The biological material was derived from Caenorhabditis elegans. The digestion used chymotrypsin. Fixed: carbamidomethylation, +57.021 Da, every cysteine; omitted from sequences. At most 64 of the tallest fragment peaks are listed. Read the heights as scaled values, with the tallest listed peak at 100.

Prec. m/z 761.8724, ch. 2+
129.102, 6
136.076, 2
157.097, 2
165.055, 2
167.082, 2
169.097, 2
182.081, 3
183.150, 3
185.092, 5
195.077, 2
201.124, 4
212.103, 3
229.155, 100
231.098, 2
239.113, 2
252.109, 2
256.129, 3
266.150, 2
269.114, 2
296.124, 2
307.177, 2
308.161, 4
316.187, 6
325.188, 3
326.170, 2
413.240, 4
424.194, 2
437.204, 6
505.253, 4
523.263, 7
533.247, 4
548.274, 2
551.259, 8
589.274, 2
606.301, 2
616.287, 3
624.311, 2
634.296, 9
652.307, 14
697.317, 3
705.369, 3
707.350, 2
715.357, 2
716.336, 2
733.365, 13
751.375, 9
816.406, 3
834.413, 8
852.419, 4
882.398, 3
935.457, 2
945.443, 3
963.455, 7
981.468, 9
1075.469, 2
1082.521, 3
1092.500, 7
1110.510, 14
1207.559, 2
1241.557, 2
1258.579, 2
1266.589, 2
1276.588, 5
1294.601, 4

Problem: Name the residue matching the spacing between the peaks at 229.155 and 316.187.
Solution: Gap 87.032: serine (S), residue mass 87.032.

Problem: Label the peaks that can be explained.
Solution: 229.155: y2 | 652.307: b6 | 1110.510: b10 | 733.365: b7-H2O | 634.296: b6-H2O | 751.375: b7 | 981.468: b9 | 551.259: b5 | 834.413: b8-H2O | 523.263: a5 | 963.455: b9-H2O | 1092.500: b10-H2O | 316.187: y3 | 185.092: int PS | 1276.588: b12-H2O | 201.124: a2 | 533.247: b5-H2O | 413.240: y4 | 1294.601: b12 | 852.419: b8 | 1082.521: a10 | 157.097: int PS-CO | 424.194: int ANHT | 231.098: int TE | 624.311: a6 | 167.082: int PS-H2O | 239.113: int HT | 252.109: int NH | 1207.559: b11

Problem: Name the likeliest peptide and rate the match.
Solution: EVANHTVTEEPSPL
Conf.: 0.99

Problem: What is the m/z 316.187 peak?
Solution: The peak at m/z 316.187 is y3: the last 3 residues (SPL), charge 1+.

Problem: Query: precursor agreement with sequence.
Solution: The calculated value is m/z 761.8728, and the resulting error is -0.6 ppm.